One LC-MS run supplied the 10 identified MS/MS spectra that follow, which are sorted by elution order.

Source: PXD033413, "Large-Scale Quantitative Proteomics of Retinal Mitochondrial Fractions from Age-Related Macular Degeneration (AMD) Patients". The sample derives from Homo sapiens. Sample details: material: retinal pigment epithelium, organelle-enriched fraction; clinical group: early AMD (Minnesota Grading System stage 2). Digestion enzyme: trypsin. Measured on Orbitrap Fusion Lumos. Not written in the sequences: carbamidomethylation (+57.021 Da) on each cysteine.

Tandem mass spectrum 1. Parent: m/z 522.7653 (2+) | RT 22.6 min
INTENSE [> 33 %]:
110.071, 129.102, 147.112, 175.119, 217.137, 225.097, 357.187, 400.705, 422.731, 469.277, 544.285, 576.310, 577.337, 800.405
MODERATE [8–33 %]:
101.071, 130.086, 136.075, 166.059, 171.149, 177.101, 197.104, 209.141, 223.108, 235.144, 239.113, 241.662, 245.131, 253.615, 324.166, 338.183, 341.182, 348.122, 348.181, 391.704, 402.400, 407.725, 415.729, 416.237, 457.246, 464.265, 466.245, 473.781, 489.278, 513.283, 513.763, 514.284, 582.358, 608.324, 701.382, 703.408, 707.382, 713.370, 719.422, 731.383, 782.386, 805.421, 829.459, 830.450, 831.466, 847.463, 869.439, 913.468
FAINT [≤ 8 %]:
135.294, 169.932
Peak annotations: 800.405: y8 | 576.310: y6 | 110.071: immonium H | 217.137: a2 | 400.705: y8++ | 357.187: y7++ | 175.119: y1 | 457.246: y9++ | 713.370: y7 | 489.278: y5 | 513.763: p-H2O++ | 245.131: b2 | 338.183: internal-LSH | 782.386: y8-H2O | 348.181: y7-H2O++ | 391.704: y8-H2O++
Assignment: MLSHSSGAVR
Confidence: very high, 99%

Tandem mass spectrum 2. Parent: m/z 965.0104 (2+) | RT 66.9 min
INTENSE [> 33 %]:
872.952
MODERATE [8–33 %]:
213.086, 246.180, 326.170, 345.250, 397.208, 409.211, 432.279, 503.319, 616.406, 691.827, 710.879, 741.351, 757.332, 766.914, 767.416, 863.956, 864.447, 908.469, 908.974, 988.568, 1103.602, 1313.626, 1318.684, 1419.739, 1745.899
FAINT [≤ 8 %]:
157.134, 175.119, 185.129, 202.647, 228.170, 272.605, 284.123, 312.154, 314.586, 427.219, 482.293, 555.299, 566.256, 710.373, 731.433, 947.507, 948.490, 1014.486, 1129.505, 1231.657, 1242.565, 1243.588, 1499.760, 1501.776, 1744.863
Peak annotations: 872.952: y16++ | 246.180: y2 | 908.974: y17++ M+1 | 213.086: internal-PD | 1318.684: y12 | 326.170: internal-PDL | 1419.739: y13 | 767.416: y14++ M+1 | 908.469: y17++ | 766.914: y14++ | 616.406: y6 | 1103.602: y10 | 345.250: y3 | 432.279: y4 | 864.447: y16-NH3++ | 988.568: y9 | 1313.626: b12 | 503.319: y5 | 710.879: y13++ M+1 | 863.956: y16-H2O++ | 397.208: b4 | 731.433: y7 | 710.373: y13++ | 427.219: internal-PDLT | 1231.657: y11 | 157.134: a2 | 185.129: b2 | 228.170: y2-H2O | 284.123: internal-APD
Assignment: IAPDLTSQDKEDIASVVK
Confidence: very high, 99%

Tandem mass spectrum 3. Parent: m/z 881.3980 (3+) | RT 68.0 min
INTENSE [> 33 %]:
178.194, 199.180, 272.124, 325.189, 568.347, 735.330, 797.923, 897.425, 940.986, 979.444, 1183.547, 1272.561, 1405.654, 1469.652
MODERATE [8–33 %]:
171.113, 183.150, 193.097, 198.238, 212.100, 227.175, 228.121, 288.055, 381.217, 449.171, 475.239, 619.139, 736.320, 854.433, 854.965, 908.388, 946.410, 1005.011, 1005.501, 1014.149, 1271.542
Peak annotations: 1469.652: y12 | 272.124: b3 | 325.189: internal-PIN | 1405.654: y12-CH4SO | 897.425: y15++ | 735.330: y12++ | 979.444: y8 | 946.410: b9 | 908.388: y7 | 1271.542: y10 | 475.239: y3
Assignment: AAEIGYEDPINPTYEATNAM[Oxidation]YHR
Confidence: high, 90%

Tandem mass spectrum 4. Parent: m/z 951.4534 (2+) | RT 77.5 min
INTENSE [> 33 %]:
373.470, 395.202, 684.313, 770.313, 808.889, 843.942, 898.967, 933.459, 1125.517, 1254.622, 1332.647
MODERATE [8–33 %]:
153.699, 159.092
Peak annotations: 808.889: y13++ | 1332.647: y11 | 684.313: b6 | 1125.517: b10 | 159.092: immonium W
Assignment: LGDHFNQAIEEWSVEK
Confidence: high, 90%

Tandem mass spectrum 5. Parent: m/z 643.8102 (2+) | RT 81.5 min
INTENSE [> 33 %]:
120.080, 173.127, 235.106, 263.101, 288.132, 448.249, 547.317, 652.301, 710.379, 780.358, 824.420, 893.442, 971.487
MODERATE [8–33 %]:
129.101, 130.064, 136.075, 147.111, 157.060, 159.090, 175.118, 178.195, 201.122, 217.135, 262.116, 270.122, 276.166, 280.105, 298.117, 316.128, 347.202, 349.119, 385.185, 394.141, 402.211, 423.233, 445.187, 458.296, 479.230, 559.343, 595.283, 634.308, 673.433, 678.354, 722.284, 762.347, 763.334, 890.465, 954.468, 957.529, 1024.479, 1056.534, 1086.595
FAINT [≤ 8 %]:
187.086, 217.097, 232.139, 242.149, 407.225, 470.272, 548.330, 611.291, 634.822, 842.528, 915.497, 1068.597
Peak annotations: 971.487: y8 | 824.420: y7 | 547.317: y5 | 120.080: immonium F | 448.249: y4 | 710.379: y6 | 288.132: a2 | 175.118: y1 | 298.117: b2-H2O | 347.202: y3 | 316.128: b2 | 159.090: immonium W | 954.468: y8-NH3 | 276.166: y2 | 136.075: immonium Y | 445.187: b3-H2O | 722.284: b5-H2O
Assignment: EWFNYVTATR
Confidence: very high, 99%
Another precursor seems to contribute: DFMIQGGDFTR (2+), giving 263.101: b2 | 394.141: b3 | 423.233: y3 | 595.283: y5 | 652.301: y6 | 780.358: y7 | 893.442: y8 | 1024.479: y9

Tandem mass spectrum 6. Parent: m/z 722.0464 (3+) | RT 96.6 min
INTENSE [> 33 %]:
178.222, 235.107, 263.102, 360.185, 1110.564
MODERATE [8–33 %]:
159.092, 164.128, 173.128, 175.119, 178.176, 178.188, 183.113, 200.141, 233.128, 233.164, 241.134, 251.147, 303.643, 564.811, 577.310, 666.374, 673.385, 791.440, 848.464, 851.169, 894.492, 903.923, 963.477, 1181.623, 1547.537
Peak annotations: 360.185: b6++ | 303.643: b5++ | 848.464: y8 | 577.310: y5 | 175.119: y1 | 791.440: y7
Assignment: HSPFHLLAGLQDGTLAAYPR
Confidence: high, 90%

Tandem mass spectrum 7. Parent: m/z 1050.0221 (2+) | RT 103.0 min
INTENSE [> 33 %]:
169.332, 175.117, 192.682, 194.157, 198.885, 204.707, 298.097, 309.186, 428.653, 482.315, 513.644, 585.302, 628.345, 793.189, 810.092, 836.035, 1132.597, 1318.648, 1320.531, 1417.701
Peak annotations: 1132.597: y9 | 1318.648: y11 | 298.097: b2 | 1417.701: y12 | 175.117: y1 | 628.345: y5
Assignment: HCALSLVGEPIMYPEINR
Confidence: high, 90%

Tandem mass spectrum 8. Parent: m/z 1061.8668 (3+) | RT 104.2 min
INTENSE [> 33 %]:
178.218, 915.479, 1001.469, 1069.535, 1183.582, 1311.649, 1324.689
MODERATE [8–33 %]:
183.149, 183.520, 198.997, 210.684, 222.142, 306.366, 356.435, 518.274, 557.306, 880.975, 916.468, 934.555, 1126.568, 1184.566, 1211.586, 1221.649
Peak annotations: 1069.535: y12 | 1183.582: y14 | 1311.649: y16 | 1324.689: b11 | 915.479: y10 | 1001.469: b8 | 557.306: y6 | 1126.568: y13 | 1211.586: b10
Assignment: KELEQVCNPIISGLYQGAGGPGPGGFGAQGPK
Confidence: high, 90%

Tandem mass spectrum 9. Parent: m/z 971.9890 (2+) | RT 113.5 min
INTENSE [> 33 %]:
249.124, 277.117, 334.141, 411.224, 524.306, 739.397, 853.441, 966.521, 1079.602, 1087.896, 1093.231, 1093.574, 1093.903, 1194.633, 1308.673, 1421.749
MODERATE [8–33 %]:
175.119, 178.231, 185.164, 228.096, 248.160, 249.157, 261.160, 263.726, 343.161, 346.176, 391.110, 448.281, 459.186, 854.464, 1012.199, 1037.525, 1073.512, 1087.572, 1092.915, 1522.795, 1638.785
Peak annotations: 1308.673: y11 | 853.441: y7 | 249.124: a2 | 966.521: y8 | 411.224: y3 | 1194.633: y10 | 739.397: y6 | 1079.602: y9 | 277.117: b2 | 334.141: b3 | 524.306: y4 | 1421.749: y12 | 343.161: internal-LND | 248.160: y2 | 1522.795: y13 | 1073.512: b10-NH3
Assignment: FEGSTLNDLLNSQIYTK
Confidence: very high, 99%

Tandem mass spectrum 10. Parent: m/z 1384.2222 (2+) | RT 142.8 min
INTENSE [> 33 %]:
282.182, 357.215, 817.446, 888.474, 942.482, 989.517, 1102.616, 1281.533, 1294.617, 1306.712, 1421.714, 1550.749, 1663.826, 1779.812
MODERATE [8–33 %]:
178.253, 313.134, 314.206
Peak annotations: 989.517: y9 | 888.474: y8 | 282.182: b3-H2O | 1550.749: y14 | 817.446: y7 | 1663.826: y15 | 1306.712: y12 | 1421.714: y13 | 1102.616: y10 | 357.215: y3-NH3 | 314.206: internal-SLL
Assignment: VSLLLTNTFDLEDGFLTASNLEQVK
Confidence: high, 90%